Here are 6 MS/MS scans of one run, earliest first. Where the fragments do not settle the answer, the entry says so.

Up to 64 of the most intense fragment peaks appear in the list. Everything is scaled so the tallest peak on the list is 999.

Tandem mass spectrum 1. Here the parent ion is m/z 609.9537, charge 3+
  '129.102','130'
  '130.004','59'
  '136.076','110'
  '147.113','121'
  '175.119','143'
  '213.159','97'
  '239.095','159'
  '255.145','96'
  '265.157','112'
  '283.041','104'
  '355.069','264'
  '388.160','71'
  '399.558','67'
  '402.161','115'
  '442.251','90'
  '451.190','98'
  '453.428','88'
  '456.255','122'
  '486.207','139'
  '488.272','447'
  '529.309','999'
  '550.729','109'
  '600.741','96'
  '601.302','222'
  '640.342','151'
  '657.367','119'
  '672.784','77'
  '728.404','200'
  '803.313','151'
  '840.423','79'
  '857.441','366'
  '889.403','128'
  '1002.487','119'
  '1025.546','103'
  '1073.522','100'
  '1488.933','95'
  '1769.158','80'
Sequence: M(ox)M(ox)VGHTNPAEAQPGTVR
Assignment confidence: probable, 90%
Mods: oxidation on M1 and oxidation on M2; Taxon: Sparus aurata
Assigned peaks:
- 529.309: y5
- 857.441: y8
- 728.404: y7
- 803.313: b7
- 640.342: y6-NH3
- 175.119: y1
- 486.207: b9++
- 657.367: y6
- 402.161: b7++
- 265.157: y5++
- 550.729: b10++
- 1025.546: y10
- 840.423: y8-NH3

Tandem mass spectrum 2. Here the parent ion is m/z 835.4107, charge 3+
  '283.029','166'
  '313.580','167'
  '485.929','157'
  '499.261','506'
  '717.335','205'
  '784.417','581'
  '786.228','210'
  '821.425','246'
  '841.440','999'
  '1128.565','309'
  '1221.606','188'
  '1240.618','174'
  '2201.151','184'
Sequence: GLRGDPGPAGPSGEQGMVGPP(ox)GLAGEK
Assignment confidence: uncertain, 55%
Assigned peaks:
- 841.440: y9
- 784.417: y8
- 499.261: b5
- 1128.565: y12
- 821.425: b9
- 717.335: b16++

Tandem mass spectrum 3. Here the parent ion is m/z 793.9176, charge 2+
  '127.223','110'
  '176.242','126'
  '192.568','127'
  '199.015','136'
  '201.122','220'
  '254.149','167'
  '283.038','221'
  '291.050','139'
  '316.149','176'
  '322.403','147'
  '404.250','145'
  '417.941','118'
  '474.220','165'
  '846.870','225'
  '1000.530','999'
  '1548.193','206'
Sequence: ASLSDLPSSPEVVASK
Assignment confidence: uncertain, 60%
Assigned peaks:
- 1000.530: y10
- 201.122: internal SL
- 316.149: internal LSD
- 254.149: b3-H2O
- 474.220: b5
- 404.250: y4

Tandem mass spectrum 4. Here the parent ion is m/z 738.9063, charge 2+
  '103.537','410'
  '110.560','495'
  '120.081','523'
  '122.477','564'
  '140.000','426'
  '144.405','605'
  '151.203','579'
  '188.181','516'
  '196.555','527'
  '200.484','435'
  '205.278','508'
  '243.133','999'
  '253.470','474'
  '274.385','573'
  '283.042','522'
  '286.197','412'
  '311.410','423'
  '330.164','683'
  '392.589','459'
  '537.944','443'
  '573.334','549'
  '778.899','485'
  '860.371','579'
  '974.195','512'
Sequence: IESLGYQLNALQK
Assignment confidence: probable, 90%
Mods: none; Taxon: Sparus aurata
Assigned peaks:
- 243.133: b2
- 330.164: b3
- 573.334: y5

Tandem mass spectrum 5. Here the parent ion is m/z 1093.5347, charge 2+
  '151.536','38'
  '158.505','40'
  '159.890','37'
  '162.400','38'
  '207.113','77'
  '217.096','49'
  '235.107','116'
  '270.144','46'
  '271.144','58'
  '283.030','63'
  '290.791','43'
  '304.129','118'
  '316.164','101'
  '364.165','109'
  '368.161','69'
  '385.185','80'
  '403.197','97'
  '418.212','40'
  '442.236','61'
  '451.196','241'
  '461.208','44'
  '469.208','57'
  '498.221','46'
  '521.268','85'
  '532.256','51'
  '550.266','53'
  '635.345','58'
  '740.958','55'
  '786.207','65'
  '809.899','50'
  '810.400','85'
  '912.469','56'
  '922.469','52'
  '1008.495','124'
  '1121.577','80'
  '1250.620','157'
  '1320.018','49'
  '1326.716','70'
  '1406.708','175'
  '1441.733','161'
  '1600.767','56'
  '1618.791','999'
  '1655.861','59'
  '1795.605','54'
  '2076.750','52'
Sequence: FSFSVPDGVELSTEGISGTTR
Assignment confidence: probable, 90%
Mods: none; Taxon: Sparus aurata
Assigned peaks:
- 1618.791: y16
- 451.196: b4-H2O
- 1406.708: y14
- 1250.620: y12
- 1008.495: y10
- 235.107: b2
- 364.165: b3-H2O
- 521.268: y5
- 810.400: y16++ isotope
- 1121.577: y11
- 207.113: a2
- 469.208: b4
- 1600.767: y16-H2O
- 550.266: b5-H2O
- 809.899: y16++
- 217.096: b2-H2O
- 498.221: internal PDGVE

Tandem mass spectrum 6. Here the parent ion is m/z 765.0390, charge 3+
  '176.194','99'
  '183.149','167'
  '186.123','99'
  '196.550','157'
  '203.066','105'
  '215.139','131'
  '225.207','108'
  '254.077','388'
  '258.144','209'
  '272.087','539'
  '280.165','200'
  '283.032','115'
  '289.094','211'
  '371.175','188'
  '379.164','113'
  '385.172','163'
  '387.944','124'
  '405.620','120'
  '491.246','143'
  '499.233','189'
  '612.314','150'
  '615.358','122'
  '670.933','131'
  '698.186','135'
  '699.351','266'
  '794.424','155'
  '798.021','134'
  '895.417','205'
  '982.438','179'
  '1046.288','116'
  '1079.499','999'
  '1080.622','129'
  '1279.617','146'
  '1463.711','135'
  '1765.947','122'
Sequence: DSSLPLC(cam)QISLPSFEQSEQK
Assignment confidence: probable, 90%
Mods: carbamidomethylation on C7; Taxon: Sparus aurata
Assigned peaks:
- 1079.499: y9
- 272.087: b3-H2O
- 699.351: internal PLC(cam)QIS
- 289.094: internal C(cam)Q
- 258.144: y2-NH3
- 895.417: y7
- 499.233: internal PLC(cam)Q
- 371.175: internal PLC(cam)
- 982.438: y8
- 385.172: b4-H2O
- 612.314: internal PLC(cam)QI
- 1279.617: y11
- 491.246: y4
- 203.066: b2

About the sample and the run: Sample species: Sparus aurata. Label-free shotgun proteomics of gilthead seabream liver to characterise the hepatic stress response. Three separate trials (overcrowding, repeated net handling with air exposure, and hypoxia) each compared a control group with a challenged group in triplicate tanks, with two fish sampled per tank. Experimental condition: material: liver; trial: net handling; time: 45 days. Protein digestion was performed with trypsin. Note that the instrument was Q Exactive.